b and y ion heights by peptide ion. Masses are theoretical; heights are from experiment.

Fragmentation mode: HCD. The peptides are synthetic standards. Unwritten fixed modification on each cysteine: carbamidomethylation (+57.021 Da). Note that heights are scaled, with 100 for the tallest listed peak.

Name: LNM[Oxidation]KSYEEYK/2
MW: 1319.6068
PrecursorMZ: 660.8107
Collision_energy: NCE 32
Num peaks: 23
147.113 51 y1
228.134 48 b2
310.176 100 y2
375.170 15 b3
439.219 16 y3
441.705 1 b7(2+)
473.729 7 y7(2+)
503.265 4 b4
506.226 4 b8(2+)
547.247 43 y8(2+)
568.261 16 y4
587.758 1 b9(2+)
590.297 5 b5
604.269 50 y9(2+)
731.325 25 y5
753.360 2 b6
818.357 87 y6
882.403 5 b7
946.452 42 y7
1011.445 9 b8
1093.487 16 y8
1174.509 2 b9
1207.530 2 y9

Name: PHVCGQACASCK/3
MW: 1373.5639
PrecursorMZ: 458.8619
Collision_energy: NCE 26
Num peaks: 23
147.113 7 y1
233.110 2 y4(2+)
235.119 30 b2
247.613 3 b4(2+)
276.123 5 b5(2+)
307.143 16 y2
313.125 32 y5(2+)
334.187 13 b3
340.153 36 b6(2+)
348.644 9 y6(2+)
375.671 21 b7(2+)
394.175 48 y3
455.687 4 b8(2+)
465.213 92 y4
494.218 24 b4
521.199 1 y9(2+)
551.240 16 b5
625.243 100 y5
679.298 62 b6
696.280 69 y6
750.335 28 b7
881.360 1 y8
910.366 1 b8

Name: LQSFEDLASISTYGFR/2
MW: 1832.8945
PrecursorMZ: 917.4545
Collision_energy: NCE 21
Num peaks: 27
175.119 8 y1
242.150 66 b2
322.187 5 y2
329.182 19 b3
379.209 31 y3
476.250 5 b4
542.272 16 y4
605.293 10 b5
643.320 22 y5
720.320 17 b6
730.352 100 y6
796.883 7 y14(2+)
833.404 19 b7
843.436 32 y7
860.912 9 y15(2+)
904.441 30 b8
930.468 94 y8
991.473 13 b9
1001.505 76 y9
1104.557 8 b10
1114.589 19 y10
1191.589 4 b11
1229.616 24 y11
1358.659 22 y12
1455.700 1 b13
1505.727 14 y13
1592.759 49 y14

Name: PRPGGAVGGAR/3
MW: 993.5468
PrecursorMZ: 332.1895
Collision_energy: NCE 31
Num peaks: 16
152.092 2 y3(2+)
175.119 17 y1
180.603 1 y4(2+)
230.137 2 y5(2+)
233.132 5 b5(2+)
246.156 5 y2
254.161 13 b2
268.651 5 b6(2+)
303.178 12 y3
360.199 100 y4
449.254 4 y10(2+)
459.267 12 y5
465.257 28 b5
530.305 1 y6
536.294 61 b6
644.347 3 y8

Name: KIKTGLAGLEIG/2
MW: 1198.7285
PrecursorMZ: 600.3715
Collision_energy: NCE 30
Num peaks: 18
189.123 54 y2
242.186 9 b2
318.166 6 y3
356.739 1 b7(2+)
370.281 7 b3
385.250 5 b8(2+)
441.792 17 b9(2+)
506.314 100 b10(2+)
559.309 2 y6
562.856 30 b11(2+)
641.434 14 b6
712.472 15 b7
769.493 14 b8
830.462 1 y9
882.577 33 b9
958.557 9 y10
1011.620 98 b10
1071.641 4 y11

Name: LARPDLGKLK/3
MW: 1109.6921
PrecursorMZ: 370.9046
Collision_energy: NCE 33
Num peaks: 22
147.113 54 y1
171.118 2 b3(2+)
185.128 5 b2
223.160 2 y4(2+)
260.197 42 y2
277.158 5 b5(2+)
279.702 3 y5(2+)
341.230 11 b3
385.742 6 y7(2+)
388.292 6 y3
426.259 27 b8(2+)
445.313 32 y4
463.793 10 y8(2+)
482.801 2 b9(2+)
499.311 92 y9(2+)
553.309 100 b5
558.397 15 y5
666.393 3 b6
673.424 3 y6
723.415 6 b7
770.477 13 y7
851.510 20 b8

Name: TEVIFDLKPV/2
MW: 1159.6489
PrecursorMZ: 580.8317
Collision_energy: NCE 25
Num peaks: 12
215.139 77 y2
231.098 100 b2
330.166 96 b3
343.234 16 y3
443.250 22 b4
456.318 9 y4
571.345 19 y5
705.345 12 b6
718.413 76 y6
831.497 39 y7
930.566 39 y8
946.524 11 b8

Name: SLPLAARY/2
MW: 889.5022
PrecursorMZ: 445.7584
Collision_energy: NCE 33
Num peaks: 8
182.081 5 y1
201.123 11 b2
338.182 2 y2
345.700 59 y6(2+)
409.219 10 y3
480.257 100 y4
593.341 81 y5
690.393 86 y6

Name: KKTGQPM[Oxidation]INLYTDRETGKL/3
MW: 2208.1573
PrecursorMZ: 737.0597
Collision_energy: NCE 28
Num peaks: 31
129.102 100 b2(2+)
132.102 15 y1
257.197 31 b2
260.197 15 y2
317.218 8 y3
352.208 15 y6(2+)
358.245 8 b3
394.210 15 b7(2+)
450.752 8 b8(2+)
507.774 31 b9(2+)
541.777 8 y9(2+)
543.325 46 b5
564.316 31 b10(2+)
598.320 8 y10(2+)
655.341 8 y11(2+)
703.410 15 y6
787.413 15 b7
818.437 8 y7
833.927 69 y14(2+)
896.457 15 b15(2+)
900.497 8 b8
919.484 46 y8
926.467 15 y16(2+)
975.491 15 b17(2+)
976.991 46 y17(2+)
1014.540 8 b9
1039.539 8 b18(2+)
1041.038 23 y18(2+)
1082.548 54 y9
1195.632 15 y10
1309.675 15 y11

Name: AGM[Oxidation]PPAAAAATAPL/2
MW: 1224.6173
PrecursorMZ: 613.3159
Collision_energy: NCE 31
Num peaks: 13
132.102 5 y1
229.155 100 y2
276.101 6 b3
300.192 6 y3
541.244 3 b6
612.281 3 b7
683.318 7 b8
754.355 5 b9
825.392 3 b10
853.478 1 y10
926.440 2 b11
950.531 3 y11
997.477 5 b12

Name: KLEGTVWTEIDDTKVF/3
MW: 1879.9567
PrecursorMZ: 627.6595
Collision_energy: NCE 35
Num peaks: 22
166.086 93 y1
197.128 15 y3(2+)
242.186 7 b2
265.155 15 y2
371.229 15 b3
393.250 20 y3
407.727 6 b7(2+)
419.221 4 y7(2+)
428.250 4 b4
458.250 2 b8(2+)
494.297 20 y4
529.298 19 b5
609.324 15 y5
628.366 100 b6
724.351 41 y6
814.446 28 b7
837.435 19 y7
858.446 4 b15(2+)
915.493 13 b8
966.478 7 y8
1044.536 26 b9
1067.526 6 y9

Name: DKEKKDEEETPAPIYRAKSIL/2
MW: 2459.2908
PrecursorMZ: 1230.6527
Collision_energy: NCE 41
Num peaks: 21
244.129 55 b2
373.172 86 b3
460.313 7 y4
501.267 35 b4
531.350 4 y5
629.362 15 b5
687.451 15 y6
744.389 11 b6
850.515 15 y7
873.431 7 b7
963.599 3 y8
1002.474 6 b8
1044.570 7 y18(2+)
1060.651 45 y9
1065.047 4 b18(2+)
1165.105 3 b20(2+)
1228.741 100 y11
1232.564 4 b10
1329.789 26 y12
1458.832 8 y13
1587.874 4 y14